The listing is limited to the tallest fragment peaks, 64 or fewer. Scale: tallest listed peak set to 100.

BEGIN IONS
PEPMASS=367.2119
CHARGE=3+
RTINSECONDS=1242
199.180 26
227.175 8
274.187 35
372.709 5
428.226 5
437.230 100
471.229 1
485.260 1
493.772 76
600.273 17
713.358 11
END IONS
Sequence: LLEQARDVR 0.99
Matched intensity: 90%
Bonds covered: 4 of 8
Order taken from the database: Q4-D7, V8-R9
Interpreted peaks:
ion	m/z
a2	199.180
b2	227.175
y2	274.187
y6++	372.709
y7-H2O++	428.226
y7++	437.230
internal QARD	471.229
y8-NH3++	485.260
y8++	493.772

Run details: Fragmentation | HCD. Origin: chemical peptide synthesis.